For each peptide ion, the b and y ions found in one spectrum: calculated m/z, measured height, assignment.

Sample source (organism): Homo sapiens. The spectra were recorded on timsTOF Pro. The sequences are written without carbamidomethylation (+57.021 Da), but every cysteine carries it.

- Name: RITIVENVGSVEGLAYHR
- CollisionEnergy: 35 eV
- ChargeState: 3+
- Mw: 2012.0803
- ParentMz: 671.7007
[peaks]
1031.527 0.34 y9; 944.495 0.34 y8; 845.426 0.71 y7
826.478 0.49 b7; 716.384 0.68 y6; 715.855 1.00 y13++
712.435 0.38 b6; 583.393 0.53 b5; 312.178 0.13 y2

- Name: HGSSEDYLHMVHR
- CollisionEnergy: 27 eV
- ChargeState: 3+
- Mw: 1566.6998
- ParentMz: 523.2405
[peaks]
1070.520 0.18 y8; 889.369 0.31 b8; 792.430 0.22 y6
776.285 0.63 b7; 715.828 0.41 y12++; 687.317 0.19 y11++
679.346 0.96 y5; 643.801 0.19 y10++; 628.772 0.31 b11++
613.221 0.39 b6; 600.285 0.16 y9++; 579.238 0.28 b10++
542.287 0.87 y4; 513.717 0.69 b9++; 498.194 0.33 b5
478.250 0.51 y7++; 411.246 0.52 y3; 369.152 0.16 b4
340.176 0.43 y5++; 312.178 1.00 y2; 282.120 0.31 b3
195.088 0.57 b2

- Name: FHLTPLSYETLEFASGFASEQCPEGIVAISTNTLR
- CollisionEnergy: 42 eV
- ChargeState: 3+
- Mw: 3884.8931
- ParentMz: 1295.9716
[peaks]
1598.271 0.26 b29++; 1530.794 0.10 y14; 1464.208 0.05 y27++
1371.623 0.11 b24++; 1370.764 0.11 y13; 1302.673 0.05 b11
1292.621 0.18 y24++; 1258.576 0.13 b22++; 1228.100 0.27 y23++
1189.589 0.19 b10; 1178.560 0.13 b21++; 1119.047 0.20 y21++
1114.531 0.17 b20++; 1088.541 0.05 b9; 1075.531 0.18 y20++
974.563 0.22 y9; 973.486 0.26 y18++; 970.975 0.25 b17++
897.441 0.25 b16++; 875.495 0.25 y8; 829.930 0.24 y15++
804.457 0.32 y7; 789.896 0.31 b13++; 765.901 0.25 y14++
709.403 0.16 b6; 691.373 1.00 y6; 685.886 0.20 y13++
604.341 0.06 y5; 503.294 0.31 y4; 499.266 0.15 b4

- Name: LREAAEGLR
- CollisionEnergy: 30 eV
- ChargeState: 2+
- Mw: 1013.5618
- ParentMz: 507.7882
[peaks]
840.457 0.35 b8; 745.384 0.70 y7; 727.373 1.00 b7
670.352 0.57 b6; 616.341 0.73 y6; 545.304 0.30 y5
541.309 0.67 b5; 474.267 0.62 y4; 470.272 0.47 b4
399.235 0.42 b3; 345.224 0.83 y3; 288.203 0.13 y2

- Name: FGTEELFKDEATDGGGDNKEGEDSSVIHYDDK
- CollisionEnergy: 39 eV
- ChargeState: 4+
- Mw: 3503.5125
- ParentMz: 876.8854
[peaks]
1414.623 0.48 b27++; 1341.076 0.37 y25++; 1221.514 0.32 b23++
1219.515 0.21 y23++; 1196.547 0.34 b10; 1178.532 0.22 y10
1154.994 0.19 y22++; 1119.475 0.38 y21++; 1068.951 0.43 y20++
1067.504 0.17 b9; 1063.505 0.09 y9; 1011.438 0.68 y19++
982.927 0.35 y18++; 976.473 0.18 y8; 954.416 0.43 y17++
889.441 0.31 y7; 868.392 0.63 y15++; 824.383 0.18 b7
799.354 0.08 b15++; 790.373 0.54 y6; 770.844 0.40 b14++
747.323 0.69 y13++; 742.333 0.71 b13++; 677.314 0.10 b6
677.289 0.56 y5; 634.296 0.41 b11++; 598.777 0.24 b10++
589.770 0.19 y10++; 564.230 0.41 b5; 540.230 0.28 y4
532.256 0.30 y9++; 488.740 0.49 y8++; 445.224 0.63 y7++
435.187 1.00 b4; 377.167 0.31 y3; 339.148 0.75 y5++
262.140 0.53 y2; 205.097 0.32 b2